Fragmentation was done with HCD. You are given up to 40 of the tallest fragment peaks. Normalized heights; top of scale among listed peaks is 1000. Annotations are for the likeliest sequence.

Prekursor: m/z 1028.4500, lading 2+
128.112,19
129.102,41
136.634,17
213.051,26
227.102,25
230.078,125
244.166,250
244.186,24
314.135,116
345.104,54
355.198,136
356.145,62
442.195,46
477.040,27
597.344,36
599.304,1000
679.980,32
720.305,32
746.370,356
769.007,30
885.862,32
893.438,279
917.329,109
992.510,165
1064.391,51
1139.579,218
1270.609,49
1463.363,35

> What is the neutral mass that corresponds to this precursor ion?
With 1.00728 as the proton mass, (m/z − 1.00728) × 2 = 2054.885 Da.

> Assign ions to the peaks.
y1-H2O (129.102), b2-NH3 (213.051), internal PE (227.102), b2 (230.078), y2 (244.166), internal DPT (314.135), b3 (345.104), y3-H2O (355.198), internal PEE (356.145), internal PTDQ (442.195), y5 (599.304), internal PTDQMF (720.305), y6 (746.370), y7 (893.438), b8 (917.329), y8 (992.510), b9 (1064.391), y9 (1139.579), y10 (1270.609)

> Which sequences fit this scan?
NDDPTDQMFVFFPEEPK
Confidence: 0.99

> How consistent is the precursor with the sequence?
The error is -3.7 ppm relative to the theoretical m/z of 1028.4539.

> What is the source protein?
DNA-directed RNA polymerases I, II, and III subunit RPABC1 (POLR2E, P19388), residues 65 to 81.